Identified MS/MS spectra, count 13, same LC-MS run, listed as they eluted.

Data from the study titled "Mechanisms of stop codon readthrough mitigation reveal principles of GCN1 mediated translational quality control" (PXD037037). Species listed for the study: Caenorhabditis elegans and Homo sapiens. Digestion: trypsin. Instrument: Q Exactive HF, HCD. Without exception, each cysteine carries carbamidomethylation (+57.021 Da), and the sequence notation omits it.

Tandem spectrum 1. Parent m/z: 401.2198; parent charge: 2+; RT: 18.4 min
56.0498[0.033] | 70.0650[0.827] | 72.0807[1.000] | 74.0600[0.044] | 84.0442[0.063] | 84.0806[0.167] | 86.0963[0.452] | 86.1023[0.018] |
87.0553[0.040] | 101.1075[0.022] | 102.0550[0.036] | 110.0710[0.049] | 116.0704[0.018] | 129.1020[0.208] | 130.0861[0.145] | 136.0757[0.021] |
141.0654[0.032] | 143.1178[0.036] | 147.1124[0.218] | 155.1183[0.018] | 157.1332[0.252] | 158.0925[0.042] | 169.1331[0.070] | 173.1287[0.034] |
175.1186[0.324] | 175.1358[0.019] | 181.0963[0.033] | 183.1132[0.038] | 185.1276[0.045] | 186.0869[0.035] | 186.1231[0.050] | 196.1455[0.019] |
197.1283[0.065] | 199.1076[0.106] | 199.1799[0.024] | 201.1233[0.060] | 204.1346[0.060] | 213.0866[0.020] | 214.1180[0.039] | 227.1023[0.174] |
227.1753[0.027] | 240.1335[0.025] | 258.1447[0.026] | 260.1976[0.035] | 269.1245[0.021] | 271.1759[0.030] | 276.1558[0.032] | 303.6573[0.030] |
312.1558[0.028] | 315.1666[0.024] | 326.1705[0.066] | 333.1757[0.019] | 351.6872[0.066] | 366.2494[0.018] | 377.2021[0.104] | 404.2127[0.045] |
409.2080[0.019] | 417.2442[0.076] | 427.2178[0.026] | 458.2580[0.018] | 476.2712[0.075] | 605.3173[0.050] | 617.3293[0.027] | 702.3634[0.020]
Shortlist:
#1 VPEVTEK (very strong)
Calculated mass: 800.4280 Da; Precursor error: -3.7 ppm; Order not fixed by the main ion series: none
Ion assignments: 72.0807 imm(V), 70.0650 imm(P), 147.1124 y1, 129.1020 y1-18, 227.1023 int(PE), 84.0806 imm(K-17), 130.0861 y1-17, 199.1076 int(PE-28), 377.2021 y3, 476.2712 y4, 169.1331 a2, 326.1705 b3, 351.6872 y6^2, 197.1283 b2, 84.0442 imm(E-18), 201.1233 int(VT), 605.3173 y5, 74.0600 imm(T), 183.1132 int(VT-18), 102.0550 imm(E), 173.1287 int(VT-28), 276.1558 y2, 258.1447 y2-18, 427.2178 int(PEVT), 101.1075 imm(K), 702.3634 y6, 458.2580 y4-18

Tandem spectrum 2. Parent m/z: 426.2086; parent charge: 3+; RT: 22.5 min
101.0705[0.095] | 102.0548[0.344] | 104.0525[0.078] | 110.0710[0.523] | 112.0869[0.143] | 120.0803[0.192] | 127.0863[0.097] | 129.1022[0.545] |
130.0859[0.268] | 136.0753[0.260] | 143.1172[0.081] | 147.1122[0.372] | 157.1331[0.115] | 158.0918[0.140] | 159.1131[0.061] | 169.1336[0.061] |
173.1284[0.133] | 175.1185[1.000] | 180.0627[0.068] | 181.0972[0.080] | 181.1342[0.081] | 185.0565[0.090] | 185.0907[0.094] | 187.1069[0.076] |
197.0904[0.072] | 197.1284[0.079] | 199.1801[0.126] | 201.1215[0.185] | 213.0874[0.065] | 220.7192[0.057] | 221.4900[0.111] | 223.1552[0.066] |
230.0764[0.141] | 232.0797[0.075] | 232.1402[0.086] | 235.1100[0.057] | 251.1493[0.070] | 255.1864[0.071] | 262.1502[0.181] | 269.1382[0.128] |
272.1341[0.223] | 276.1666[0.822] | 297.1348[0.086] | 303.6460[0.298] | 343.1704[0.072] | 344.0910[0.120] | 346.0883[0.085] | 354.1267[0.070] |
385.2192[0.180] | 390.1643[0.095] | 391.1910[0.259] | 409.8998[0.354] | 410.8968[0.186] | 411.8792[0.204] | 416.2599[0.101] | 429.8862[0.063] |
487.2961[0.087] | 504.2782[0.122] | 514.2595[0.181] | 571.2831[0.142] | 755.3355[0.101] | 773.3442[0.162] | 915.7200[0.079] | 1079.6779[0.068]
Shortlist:
#1 RDLEGSDIDTR (very strong)
Calculated mass: 1275.6055 Da; Precursor error: -1.2 ppm; Order not fixed by the main ion series: R1-D2, S6-D7
Ion assignments: 175.1185 y1, 276.1666 y2, 102.0548 imm(E), 391.1910 y3, 272.1341 b2, 514.2595 b4, 385.2192 b3, 773.3442 b7, 112.0869 imm(R-17), 571.2831 b5, 158.0918 y1-17, 504.2782 y4, 755.3355 b7-18

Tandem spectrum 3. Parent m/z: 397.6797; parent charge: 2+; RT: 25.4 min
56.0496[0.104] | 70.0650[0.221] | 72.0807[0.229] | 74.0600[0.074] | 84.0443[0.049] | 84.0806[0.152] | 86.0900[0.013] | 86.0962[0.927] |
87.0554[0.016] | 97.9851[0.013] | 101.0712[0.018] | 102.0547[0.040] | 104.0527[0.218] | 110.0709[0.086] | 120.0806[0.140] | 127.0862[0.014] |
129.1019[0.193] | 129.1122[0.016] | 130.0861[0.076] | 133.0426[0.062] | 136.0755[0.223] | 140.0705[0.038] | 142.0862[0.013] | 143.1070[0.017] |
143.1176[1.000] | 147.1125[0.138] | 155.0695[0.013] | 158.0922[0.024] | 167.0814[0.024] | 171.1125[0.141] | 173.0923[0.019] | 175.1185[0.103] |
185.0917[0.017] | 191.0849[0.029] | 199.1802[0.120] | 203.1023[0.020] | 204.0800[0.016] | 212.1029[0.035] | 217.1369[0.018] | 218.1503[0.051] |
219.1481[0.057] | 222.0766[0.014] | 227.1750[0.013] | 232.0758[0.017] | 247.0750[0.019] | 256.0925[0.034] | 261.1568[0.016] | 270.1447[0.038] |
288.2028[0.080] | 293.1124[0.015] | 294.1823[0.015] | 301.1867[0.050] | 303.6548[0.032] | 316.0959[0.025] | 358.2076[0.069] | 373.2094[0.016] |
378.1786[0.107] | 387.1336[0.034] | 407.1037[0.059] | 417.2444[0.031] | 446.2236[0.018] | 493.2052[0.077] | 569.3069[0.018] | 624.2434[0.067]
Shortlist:
#1 GLMDCAK (very strong)
Calculated mass: 793.3462 Da; Precursor error: -1.8 ppm; Order not fixed by the main ion series: G1-L2
Ion assignments: 143.1176 a2, 86.0962 imm(L/I), 104.0527 imm(M), 129.1019 y1-18, 84.0806 imm(K-17), 171.1125 b2, 147.1125 y1, 378.1786 y3, 493.2052 y4, 130.0861 y1-17, 624.2434 y5, 133.0426 imm(C(cam)), 407.1037 int(MDC), 218.1503 y2, 247.0750 int(MD), 232.0758 int(CA), 204.0800 int(CA-28)

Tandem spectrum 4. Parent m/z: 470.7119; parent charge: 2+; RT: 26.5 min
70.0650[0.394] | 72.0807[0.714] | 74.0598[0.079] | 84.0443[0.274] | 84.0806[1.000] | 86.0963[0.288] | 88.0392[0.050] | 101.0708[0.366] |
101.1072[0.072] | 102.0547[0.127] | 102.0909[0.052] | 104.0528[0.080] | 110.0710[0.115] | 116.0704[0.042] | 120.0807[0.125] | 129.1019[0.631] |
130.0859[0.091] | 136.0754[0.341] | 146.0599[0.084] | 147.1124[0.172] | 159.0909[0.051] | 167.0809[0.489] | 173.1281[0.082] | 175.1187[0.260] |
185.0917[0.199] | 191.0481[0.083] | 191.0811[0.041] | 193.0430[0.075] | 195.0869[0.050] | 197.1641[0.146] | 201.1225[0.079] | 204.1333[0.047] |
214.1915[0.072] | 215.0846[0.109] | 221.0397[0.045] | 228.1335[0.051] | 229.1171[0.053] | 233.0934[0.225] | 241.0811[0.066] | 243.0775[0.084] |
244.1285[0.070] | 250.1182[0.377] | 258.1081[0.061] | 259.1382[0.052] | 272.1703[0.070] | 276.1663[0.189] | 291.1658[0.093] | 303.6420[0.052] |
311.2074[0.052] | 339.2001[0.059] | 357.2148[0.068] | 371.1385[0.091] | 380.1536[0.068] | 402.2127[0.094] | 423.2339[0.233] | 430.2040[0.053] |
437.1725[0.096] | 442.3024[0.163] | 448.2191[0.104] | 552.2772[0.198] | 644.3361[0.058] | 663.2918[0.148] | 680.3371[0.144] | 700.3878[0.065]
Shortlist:
#1 EMQEFTR (very strong)
Calculated mass: 939.4120 Da; Precursor error: -2.9 ppm; Order not fixed by the main ion series: E1-M2
Ion assignments: 101.0708 imm(Q), 84.0443 imm(E-18), 175.1187 y1, 423.2339 y3, 233.0934 a2, 552.2772 y4, 276.1663 y2, 680.3371 y5, 102.0547 a1, 120.0807 imm(F), 371.1385 b3-18, 243.0775 b2-18, 104.0528 imm(M), 74.0598 imm(T), 259.1382 y2-17

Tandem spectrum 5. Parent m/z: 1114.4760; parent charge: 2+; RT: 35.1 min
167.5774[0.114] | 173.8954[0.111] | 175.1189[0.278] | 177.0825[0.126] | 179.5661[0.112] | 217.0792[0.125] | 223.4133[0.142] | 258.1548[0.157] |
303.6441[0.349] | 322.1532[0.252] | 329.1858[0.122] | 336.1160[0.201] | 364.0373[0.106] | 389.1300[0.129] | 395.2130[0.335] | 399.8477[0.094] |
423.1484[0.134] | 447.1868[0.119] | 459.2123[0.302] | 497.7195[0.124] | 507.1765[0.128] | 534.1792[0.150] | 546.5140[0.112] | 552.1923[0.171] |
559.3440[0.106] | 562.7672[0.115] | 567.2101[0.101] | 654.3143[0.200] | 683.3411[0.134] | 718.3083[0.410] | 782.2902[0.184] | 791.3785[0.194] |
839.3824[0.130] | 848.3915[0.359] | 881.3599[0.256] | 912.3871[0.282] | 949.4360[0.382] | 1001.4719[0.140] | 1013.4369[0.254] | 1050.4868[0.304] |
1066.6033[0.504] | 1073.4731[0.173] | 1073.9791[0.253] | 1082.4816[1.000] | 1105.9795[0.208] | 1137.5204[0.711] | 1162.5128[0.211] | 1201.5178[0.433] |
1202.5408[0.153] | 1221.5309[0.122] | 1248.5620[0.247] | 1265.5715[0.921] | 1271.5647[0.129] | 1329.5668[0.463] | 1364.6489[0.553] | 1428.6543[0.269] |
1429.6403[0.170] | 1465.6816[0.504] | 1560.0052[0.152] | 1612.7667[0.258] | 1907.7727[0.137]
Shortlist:
#1 YGDSEFTVQSTTGHCVHM(+15.99)R (very strong)
Calculated mass: 2226.9423 Da; Precursor error: -2.2 ppm; Order not fixed by the main ion series: Y1-D3, F6-T7, S10-T11, G13-H14, C15-V16
Ion assignments: 1082.4816 p-64^2, 1265.5715 y11-64, 1137.5204 y10-64, 1364.6489 y12-64, 1465.6816 y13-64, 1329.5668 y11, 1201.5178 y10, 718.3083 y5, 949.4360 y8-64, 848.3915 y7-64, 395.2130 y3-64, 1050.4868 y9-64, 459.2123 y3, 912.3871 y7, 175.1189 y1, 1428.6543 y12, 1612.7667 y14-64, 881.3599 b8-18, 1013.4369 y8, 322.1532 y2, 336.1160 b3, 654.3143 y5-64, 782.2902 b7-18, 552.1923 b5, 258.1548 y2-64, 534.1792 b5-18, 423.1484 b4, 389.1300 int(GDSE)

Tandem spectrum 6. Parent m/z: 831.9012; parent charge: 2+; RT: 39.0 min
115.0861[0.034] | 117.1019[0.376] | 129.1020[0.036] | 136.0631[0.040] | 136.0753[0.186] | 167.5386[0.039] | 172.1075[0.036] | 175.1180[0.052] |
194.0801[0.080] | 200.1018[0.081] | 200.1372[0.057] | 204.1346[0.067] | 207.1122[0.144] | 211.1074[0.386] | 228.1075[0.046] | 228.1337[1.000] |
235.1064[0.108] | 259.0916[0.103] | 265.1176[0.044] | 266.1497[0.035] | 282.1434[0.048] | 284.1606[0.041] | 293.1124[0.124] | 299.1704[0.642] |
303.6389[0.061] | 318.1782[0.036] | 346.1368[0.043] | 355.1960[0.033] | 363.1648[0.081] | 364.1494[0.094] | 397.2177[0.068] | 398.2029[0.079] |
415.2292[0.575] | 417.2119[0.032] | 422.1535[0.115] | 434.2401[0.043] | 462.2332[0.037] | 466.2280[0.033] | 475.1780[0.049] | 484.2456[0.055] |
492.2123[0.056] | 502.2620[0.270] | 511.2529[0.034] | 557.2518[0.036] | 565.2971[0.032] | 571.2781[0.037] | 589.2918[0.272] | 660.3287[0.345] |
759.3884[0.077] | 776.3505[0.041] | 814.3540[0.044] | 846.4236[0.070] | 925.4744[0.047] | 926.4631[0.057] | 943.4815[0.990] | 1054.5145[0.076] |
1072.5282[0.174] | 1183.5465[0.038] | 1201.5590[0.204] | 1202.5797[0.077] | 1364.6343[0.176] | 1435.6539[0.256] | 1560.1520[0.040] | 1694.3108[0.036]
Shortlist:
#1 VQAYEEPSVASSPNGK (very strong)
Calculated mass: 1661.7897 Da; Precursor error: -1.1 ppm; Order not fixed by the main ion series: V1-Q2, G15-K16
Ion assignments: 228.1337 b2, 943.4815 y10, 299.1704 b3, 415.2292 y4, 211.1074 b2-17, 660.3287 y7, 589.2918 y6, 502.2620 y5, 1435.6539 y14, 1201.5590 y12, 136.0753 imm(Y), 1364.6343 y13, 1072.5282 y11, 207.1122 int(AY-28), 293.1124 int(YE), 422.1535 int(YEE), 235.1064 int(AY), 259.0916 int(EE), 364.1494 int(AYE), 200.1018 int(QA), 363.1648 int(QAY), 398.2029 y4-17, 759.3884 y8, 1054.5145 y11-18, 846.4236 y9, 397.2177 y4-18, 204.1346 y2, 200.1372 a2, 926.4631 y10-17, 484.2456 y5-18, 282.1434 b3-17, 925.4744 y10-18, 265.1176 int(YE-28), 434.2401 a4, 346.1368 int(AYE-18), 284.1606 int(PSV), 1183.5465 y12-18, 571.2781 y6-18, 462.2332 b4, 318.1782 y3, 129.1020 y1-18, 172.1075 int(QA-28), 266.1497 int(PSV-18), 355.1960 int(PSVA)

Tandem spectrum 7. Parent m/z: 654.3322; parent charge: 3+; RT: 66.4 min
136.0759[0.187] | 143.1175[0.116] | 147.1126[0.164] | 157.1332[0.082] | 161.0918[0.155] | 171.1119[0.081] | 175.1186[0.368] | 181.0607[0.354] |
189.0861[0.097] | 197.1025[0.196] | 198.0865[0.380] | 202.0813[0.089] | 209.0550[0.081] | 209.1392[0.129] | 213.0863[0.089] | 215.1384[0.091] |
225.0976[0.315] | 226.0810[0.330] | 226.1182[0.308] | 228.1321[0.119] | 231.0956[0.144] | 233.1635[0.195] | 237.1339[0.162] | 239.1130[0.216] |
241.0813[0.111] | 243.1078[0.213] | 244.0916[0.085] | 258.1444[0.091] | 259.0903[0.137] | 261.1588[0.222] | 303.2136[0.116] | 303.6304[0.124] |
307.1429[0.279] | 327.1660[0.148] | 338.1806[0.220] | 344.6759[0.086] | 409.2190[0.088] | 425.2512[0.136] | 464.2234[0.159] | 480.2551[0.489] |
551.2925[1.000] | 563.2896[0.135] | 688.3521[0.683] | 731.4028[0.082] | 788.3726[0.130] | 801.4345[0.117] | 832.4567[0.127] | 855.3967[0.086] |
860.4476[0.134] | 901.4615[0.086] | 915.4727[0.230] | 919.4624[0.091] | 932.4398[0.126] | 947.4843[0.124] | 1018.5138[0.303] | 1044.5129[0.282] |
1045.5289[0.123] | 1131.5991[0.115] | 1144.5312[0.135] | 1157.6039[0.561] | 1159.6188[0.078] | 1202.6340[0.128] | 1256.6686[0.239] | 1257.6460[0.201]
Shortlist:
#1 EELNSSVAIADTALEDRK (strong)
Calculated mass: 1959.9749 Da; Precursor error: -0.1 ppm; Order not fixed by the main ion series: L3-V7, A13-D16
Ion assignments: 1018.5138 y9, 147.1126 y1, 231.0956 a2, 259.0903 b2, 1202.6340 y11, 832.4567 y7, 947.4843 y8, 303.2136 y2, 1131.5991 y10, 241.0813 b2-18, 731.4028 y6

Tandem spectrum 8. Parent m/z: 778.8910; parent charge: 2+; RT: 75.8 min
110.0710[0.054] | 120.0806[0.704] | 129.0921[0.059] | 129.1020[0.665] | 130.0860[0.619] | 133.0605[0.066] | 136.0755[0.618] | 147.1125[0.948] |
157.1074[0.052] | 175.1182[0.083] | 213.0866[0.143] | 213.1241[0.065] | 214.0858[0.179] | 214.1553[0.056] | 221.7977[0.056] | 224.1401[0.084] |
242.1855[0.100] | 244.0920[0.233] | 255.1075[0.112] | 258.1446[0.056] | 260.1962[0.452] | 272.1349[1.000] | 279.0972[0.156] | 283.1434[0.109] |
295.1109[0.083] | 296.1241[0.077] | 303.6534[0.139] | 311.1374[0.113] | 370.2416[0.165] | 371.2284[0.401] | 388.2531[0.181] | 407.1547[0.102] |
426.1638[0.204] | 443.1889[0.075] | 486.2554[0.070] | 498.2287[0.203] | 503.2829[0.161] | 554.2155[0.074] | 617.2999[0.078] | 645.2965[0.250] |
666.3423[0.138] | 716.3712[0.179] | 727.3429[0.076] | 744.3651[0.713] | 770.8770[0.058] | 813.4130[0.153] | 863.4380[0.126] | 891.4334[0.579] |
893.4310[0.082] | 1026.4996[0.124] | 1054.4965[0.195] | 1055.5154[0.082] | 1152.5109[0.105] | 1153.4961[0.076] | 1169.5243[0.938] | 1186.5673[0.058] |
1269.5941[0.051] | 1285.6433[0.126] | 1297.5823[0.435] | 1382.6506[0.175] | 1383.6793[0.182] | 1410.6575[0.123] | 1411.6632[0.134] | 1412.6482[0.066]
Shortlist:
#1 RDPEFVFYDQLK (very strong)
Calculated mass: 1555.7671 Da; Precursor error: +0.2 ppm; Order not fixed by the main ion series: R1-D2, P3-E4
Ion assignments: 272.1349 b2, 147.1125 y1, 1169.5243 b9, 744.3651 b6, 120.0806 imm(F), 129.1020 y1-18, 130.0860 y1-17, 136.0755 imm(Y), 891.4334 b7, 260.1962 y2, 1297.5823 b10, 371.2284 y3-17, 645.2965 b5, 244.0920 int(DQ), 426.1638 int(FYD), 498.2287 b4, 1054.4965 b8, 388.2531 y3, 716.3712 a6, 1382.6506 y11-18, 370.2416 y3-18, 503.2829 y4, 279.0972 int(YD), 813.4130 y6, 213.0866 int(DP), 666.3423 y5, 1411.6632 b11 M+1, 863.4380 a7, 1285.6433 y10, 1026.4996 a8, 1410.6575 b11, 311.1374 int(FY), 255.1075 b2-17, 283.1434 int(FY-28), 407.1547 int(YDQ), 242.1855 y2-18, 617.2999 a5, 727.3429 b6-17, 486.2554 y4-17, 1269.5941 a10

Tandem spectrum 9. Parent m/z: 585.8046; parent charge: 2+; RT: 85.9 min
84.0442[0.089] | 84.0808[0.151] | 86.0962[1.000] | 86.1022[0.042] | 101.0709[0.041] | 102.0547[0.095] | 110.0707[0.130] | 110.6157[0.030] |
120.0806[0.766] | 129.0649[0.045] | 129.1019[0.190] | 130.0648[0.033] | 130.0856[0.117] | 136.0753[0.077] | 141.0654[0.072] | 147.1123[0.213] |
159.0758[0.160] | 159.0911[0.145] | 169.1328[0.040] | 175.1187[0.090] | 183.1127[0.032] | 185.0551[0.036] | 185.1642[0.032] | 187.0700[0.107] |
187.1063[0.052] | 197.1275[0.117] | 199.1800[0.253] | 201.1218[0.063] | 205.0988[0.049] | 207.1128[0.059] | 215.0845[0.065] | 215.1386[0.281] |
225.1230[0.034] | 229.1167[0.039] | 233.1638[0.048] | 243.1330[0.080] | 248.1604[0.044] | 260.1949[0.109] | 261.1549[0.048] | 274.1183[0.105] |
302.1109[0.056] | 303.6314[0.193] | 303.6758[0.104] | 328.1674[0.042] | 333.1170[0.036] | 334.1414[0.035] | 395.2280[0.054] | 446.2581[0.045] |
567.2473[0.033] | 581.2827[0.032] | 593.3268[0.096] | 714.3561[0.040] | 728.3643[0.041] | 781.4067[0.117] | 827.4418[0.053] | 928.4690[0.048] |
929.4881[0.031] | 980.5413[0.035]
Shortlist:
#1 ELFSTFGELK (very strong)
Calculated mass: 1169.5968 Da; Precursor error: -1.9 ppm; Order not fixed by the main ion series: E1-L2, S4-T5, G7-E8
Ion assignments: 86.0962 imm(L/I), 120.0806 imm(F), 215.1386 a2, 147.1123 y1, 129.1019 y1-18, 159.0758 int(GE-28), 84.0808 imm(K-17), 130.0856 y1-17, 781.4067 y7, 260.1949 y2, 187.0700 int(GE), 593.3268 y5, 102.0547 a1, 84.0442 imm(E-18), 243.1330 b2, 928.4690 y8, 446.2581 y4, 225.1230 b2-18

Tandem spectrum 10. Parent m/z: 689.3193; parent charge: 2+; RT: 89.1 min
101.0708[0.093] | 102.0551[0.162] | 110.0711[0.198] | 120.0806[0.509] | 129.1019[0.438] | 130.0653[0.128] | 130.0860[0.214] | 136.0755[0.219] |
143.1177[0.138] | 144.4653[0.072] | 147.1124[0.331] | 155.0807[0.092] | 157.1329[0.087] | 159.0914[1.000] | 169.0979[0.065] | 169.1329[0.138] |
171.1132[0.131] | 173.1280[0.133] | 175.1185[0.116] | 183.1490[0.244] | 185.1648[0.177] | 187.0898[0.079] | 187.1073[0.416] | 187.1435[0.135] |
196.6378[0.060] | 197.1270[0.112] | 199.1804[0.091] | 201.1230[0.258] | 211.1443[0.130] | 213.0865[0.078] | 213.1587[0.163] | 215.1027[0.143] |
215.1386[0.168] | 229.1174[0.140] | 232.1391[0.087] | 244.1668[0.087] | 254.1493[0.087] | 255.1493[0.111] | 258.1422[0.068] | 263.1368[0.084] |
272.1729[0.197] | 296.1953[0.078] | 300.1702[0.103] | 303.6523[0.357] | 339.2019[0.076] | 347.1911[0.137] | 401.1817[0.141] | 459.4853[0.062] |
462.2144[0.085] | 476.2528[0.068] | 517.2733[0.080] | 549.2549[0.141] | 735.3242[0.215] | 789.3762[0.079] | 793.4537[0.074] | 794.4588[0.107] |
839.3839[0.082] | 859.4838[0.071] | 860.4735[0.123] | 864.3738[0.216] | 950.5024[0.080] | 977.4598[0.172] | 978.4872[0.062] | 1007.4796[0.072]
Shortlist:
#1 DVWLEWSDAEK (very strong)
Calculated mass: 1376.6248 Da; Precursor error: -0.6 ppm; Order not fixed by the main ion series: D1-V2, A9-E10
Ion assignments: 159.0914 imm(W), 129.1019 y1-18, 187.1073 a2, 147.1124 y1, 864.3738 y7, 735.3242 y6, 130.0860 y1-17, 977.4598 y8, 102.0551 imm(E), 215.1027 b2, 401.1817 b3, 549.2549 y5, 347.1911 y3, 462.2144 y4, 258.1422 y2-18

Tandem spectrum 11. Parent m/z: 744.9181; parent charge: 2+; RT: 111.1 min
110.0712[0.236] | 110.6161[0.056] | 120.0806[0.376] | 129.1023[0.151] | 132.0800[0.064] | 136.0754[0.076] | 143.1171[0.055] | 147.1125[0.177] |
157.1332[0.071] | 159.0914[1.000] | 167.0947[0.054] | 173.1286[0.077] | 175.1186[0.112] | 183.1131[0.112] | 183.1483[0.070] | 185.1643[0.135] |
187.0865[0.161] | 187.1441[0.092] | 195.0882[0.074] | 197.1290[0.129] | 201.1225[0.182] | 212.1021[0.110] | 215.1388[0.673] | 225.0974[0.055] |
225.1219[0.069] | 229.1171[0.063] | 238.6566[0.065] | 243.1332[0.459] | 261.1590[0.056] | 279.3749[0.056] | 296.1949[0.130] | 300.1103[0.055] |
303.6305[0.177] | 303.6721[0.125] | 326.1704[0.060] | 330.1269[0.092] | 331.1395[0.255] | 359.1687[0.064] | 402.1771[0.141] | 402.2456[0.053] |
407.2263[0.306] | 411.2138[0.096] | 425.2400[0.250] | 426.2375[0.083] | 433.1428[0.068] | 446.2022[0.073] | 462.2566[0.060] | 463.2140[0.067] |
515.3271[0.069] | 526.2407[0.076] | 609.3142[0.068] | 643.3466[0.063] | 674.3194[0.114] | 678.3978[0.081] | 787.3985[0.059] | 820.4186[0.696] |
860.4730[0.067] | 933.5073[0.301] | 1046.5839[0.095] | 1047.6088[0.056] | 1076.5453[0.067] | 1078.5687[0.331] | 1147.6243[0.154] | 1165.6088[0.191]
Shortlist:
#1 ELVTIIPNFSLDK (very strong)
Calculated mass: 1487.8235 Da; Precursor error: -1.3 ppm; Order not fixed by the main ion series: E1-L2, P7-N8, S10-D12
Ion assignments: 820.4186 y7, 215.1388 a2, 243.1332 b2, 120.0806 imm(F), 933.5073 y8, 425.2400 b4-18, 147.1125 y1, 1147.6243 y10, 129.1023 y1-18, 1046.5839 y9, 446.2022 int(PNFS), 225.1219 b2-18, 609.3142 y5, 463.2140 int(FSLD), 359.1687 int(PNF), 462.2566 y4
Looks chimeric with: SGWAIDPFGHSPTMAYLLNR (3+), giving 175.1186 y1, 331.1395 b3, 402.1771 b4, 402.2456 y3, 515.3271 y4, 1078.5687 y9

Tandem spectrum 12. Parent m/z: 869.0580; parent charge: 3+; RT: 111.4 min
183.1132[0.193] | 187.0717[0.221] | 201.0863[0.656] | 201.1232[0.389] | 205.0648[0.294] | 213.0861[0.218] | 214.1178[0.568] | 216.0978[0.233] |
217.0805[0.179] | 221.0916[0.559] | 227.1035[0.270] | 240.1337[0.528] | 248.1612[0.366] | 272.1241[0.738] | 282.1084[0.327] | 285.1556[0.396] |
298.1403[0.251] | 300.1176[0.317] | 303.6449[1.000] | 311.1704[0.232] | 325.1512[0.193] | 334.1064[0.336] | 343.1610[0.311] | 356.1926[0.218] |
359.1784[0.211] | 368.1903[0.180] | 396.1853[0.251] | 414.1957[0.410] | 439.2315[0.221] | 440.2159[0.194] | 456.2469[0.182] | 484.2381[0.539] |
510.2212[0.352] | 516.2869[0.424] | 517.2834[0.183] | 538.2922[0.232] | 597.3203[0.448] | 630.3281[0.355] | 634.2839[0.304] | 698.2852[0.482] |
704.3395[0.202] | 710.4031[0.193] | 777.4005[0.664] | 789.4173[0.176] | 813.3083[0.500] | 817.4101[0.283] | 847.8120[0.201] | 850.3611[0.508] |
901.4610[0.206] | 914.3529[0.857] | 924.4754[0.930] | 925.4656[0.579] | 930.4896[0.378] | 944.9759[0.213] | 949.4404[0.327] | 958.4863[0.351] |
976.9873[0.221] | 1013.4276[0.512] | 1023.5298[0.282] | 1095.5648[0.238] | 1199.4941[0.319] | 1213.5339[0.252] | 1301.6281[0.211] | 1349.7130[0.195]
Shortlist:
#1 YGLPDSLAILSEM(+15.99)GEVTDGMM(+15.99)DTK (strong)
#2 YGLPDSLAILSEM(+15.99)GEVTDGM(+15.99)MDTK (very weak)
Calculated mass: 2604.1645 Da; Precursor error: -4.7 ppm; Order not fixed by the main ion series: Y1-G2, L3-A8, L10-M13, G14-E15, G19-M20, M21-D22, T23-K24
Ion assignments, assuming the first: 914.3529 y8, 221.0916 b2, 484.2381 int(PDSLA), 1013.4276 y9, 850.3611 y8-64, 813.3083 y7, 698.2852 y6, 597.3203 int(PDSLAI), 930.4896 b9, 248.1612 y2, 510.2212 y4, 334.1064 int(EM(+15.99)G), 282.1084 int(PDS-18), 1199.4941 y11, 300.1176 int(PDS), 634.2839 y6-64, 817.4101 b8, 789.4173 a8

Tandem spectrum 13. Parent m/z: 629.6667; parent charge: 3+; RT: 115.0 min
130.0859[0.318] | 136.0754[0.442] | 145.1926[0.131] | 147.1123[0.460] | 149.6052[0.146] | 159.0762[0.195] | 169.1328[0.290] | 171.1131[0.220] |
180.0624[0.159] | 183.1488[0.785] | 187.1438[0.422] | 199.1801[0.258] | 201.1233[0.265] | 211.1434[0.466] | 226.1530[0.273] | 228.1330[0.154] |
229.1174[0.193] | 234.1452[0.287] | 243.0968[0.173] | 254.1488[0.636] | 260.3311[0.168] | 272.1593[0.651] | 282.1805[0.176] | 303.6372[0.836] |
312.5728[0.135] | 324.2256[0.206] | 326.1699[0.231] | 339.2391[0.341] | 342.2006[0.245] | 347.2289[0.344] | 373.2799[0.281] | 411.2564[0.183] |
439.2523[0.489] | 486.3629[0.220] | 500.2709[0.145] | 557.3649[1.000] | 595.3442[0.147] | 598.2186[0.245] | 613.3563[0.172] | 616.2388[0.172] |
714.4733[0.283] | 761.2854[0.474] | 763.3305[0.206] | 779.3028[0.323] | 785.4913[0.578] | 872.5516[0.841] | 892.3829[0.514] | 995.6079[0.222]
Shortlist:
#1 EDFHSYLPIIDPILSK (very strong)
Calculated mass: 1885.9826 Da; Precursor error: -2.3 ppm; Order not fixed by the main ion series: E1-S5, P8-I9, I10-D11, P12-I13
Ion assignments: 557.3649 y5, 785.4913 y7, 892.3829 b7, 439.2523 int(PIID), 761.2854 b6-18, 147.1123 y1, 136.0754 imm(Y), 347.2289 y3, 779.3028 b6, 130.0859 y1-17, 234.1452 y2, 342.2006 int(IID), 598.2186 b5-18, 326.1699 int(IDP), 995.6079 y9, 324.2256 int(LPI), 616.2388 b5